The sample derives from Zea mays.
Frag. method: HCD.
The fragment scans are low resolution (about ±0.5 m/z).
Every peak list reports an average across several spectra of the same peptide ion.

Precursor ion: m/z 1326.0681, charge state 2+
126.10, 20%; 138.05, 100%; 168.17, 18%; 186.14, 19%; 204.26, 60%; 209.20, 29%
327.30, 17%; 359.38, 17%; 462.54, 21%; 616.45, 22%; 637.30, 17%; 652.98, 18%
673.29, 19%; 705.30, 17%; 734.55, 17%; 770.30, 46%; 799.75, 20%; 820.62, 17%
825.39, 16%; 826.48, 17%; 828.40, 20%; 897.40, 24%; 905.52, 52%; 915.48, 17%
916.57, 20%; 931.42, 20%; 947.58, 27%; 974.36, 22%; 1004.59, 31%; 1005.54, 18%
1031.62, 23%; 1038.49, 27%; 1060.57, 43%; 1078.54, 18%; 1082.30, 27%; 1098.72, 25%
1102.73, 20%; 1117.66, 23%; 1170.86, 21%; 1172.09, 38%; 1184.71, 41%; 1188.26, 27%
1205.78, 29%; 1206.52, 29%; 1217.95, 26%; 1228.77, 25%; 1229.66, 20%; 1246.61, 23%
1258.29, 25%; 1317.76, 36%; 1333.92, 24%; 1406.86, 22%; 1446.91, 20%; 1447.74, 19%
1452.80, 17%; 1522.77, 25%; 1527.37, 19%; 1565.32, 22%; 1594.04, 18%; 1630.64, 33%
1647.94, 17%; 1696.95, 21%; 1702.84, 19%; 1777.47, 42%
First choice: HATC[+57.0215]ANDYAIESIHYSC[+57.0215]NYAYK
Estimated confidence: probable, 90%
PTMs: carbamidomethylation on C4 and carbamidomethylation on C17 | Elemental formula: C115H163N31O38S2 | Calculated mass: 2650.1217 Da | Stretches of unproven order: H1-A2, T3-D7, Y8-A9, H14-Y15, S16-K22
Peak assignments:
  905.52 y7
  770.30 b7
  1004.59 b9
  1205.78 y9
  209.20 b2
  1228.77 b11-H2O
  1333.92 b12
  1246.61 b11
  1117.66 b10
  1446.91 b13
  916.57 b8-NH3
  1447.74 b13 M+1
  1005.54 b9 M+1
  915.48 b8-H2O
  637.30 b6-H2O
  1647.94 y13